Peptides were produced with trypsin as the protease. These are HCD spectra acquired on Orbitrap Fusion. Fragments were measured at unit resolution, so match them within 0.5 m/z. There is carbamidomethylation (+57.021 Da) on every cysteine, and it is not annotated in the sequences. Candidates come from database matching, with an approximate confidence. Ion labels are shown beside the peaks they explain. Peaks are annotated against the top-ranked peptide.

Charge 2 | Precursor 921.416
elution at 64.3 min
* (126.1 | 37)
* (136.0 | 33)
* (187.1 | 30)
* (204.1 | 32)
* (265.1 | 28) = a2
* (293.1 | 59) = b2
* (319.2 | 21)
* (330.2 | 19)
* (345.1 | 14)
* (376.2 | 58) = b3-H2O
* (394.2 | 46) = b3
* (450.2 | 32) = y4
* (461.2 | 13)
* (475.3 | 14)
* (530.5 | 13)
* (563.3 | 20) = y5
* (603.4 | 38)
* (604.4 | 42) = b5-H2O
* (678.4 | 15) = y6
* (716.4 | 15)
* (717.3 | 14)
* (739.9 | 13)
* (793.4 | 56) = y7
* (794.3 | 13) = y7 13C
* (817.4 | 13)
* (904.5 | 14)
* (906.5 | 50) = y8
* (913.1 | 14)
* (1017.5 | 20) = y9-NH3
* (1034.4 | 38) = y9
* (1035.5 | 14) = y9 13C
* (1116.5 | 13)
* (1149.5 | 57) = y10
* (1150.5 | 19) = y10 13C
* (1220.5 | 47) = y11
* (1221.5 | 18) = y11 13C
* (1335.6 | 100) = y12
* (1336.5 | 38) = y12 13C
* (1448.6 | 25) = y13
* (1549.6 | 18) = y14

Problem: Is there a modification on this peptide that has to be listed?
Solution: Yes; oxidation on M13.

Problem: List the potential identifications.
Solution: YETIDADQIDDIM[Oxidation]AGR 0.99

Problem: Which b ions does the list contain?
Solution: b2 and b3.

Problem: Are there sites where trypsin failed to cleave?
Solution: No.

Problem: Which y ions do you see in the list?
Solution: y4, y5, y6, y7, y8, y9, y10, y11, y12, y13 and y14.

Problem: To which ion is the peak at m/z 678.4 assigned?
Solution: It is y6 at m/z 678.4: the last 6 residues (DIMAGR), charge 1+.